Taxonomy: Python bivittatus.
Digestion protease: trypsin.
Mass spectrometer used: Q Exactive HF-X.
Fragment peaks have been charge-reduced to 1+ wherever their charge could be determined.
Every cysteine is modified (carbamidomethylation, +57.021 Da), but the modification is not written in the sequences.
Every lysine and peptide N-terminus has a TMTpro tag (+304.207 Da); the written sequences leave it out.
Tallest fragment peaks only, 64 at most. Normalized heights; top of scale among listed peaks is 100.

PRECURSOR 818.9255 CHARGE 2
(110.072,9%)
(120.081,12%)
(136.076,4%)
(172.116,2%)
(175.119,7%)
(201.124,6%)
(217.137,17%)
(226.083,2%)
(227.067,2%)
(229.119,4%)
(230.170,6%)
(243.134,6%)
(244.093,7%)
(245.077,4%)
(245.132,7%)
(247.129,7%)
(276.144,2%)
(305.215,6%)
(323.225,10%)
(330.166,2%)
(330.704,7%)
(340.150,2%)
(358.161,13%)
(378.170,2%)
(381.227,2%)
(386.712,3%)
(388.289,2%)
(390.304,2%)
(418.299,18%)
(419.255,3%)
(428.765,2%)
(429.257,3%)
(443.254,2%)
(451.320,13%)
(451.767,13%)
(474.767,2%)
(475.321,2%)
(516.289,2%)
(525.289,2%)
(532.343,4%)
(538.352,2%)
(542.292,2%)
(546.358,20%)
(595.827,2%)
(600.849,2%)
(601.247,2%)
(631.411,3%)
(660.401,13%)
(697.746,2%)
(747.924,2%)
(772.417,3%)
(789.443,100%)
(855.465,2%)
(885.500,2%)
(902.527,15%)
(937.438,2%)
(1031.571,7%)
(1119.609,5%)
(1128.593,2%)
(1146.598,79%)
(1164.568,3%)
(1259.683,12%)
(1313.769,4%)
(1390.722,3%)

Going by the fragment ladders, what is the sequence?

The precursor, m/z 818.9255 with charge state 2+, has neutral mass 1635.836 Da.

The b ions, taken from the N-terminus, build up from a proton (1.007):
b1 418.299: +417.292 = L/I with the terminal +304.21
b2 546.358: +128.059 = Q
b3 660.401: +114.043 = N
b4 789.443: +129.042 = E
b5 902.527: +113.084 = L/I
b6 1031.571: +129.044 = E
b7 1146.598: +115.027 = D
b8 1259.683: +113.085 = L/I
b9 1390.722: +131.039 = M
What is left from the last b ion to MH+ less water: 228.11 = a gap that could be D + L/I, or E + V, or M + P

Partial sequence: LQNELEDLM[228.11 Da]. L = Leu or Ile.

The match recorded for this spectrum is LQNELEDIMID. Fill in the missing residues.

The gap of 228.11 is ID, calculated 228.111.
The peptide's calculated mass is 1635.835 Da.

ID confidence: secure
Peak identities: b4 (789.44), b7 (1146.60), b2 (546.36), b1 (418.30), internal IM-28 (217.14), b5 (902.53), b3 (660.40), internal LED (358.16), b8 (1259.68), b6 (1031.57), y2 (247.13), internal NE (244.09), internal IM (245.13), whole tag (305.22), internal EL (243.13), y2-18 (229.12), internal ED (245.08), b9 (1390.72), b4-17 (772.42), a1 (390.30), internal ED-18 (227.07), internal LED-18 (340.15), b7-18 (1128.59), y3 (378.17), b5-17 (885.50), internal NE-18 (226.08)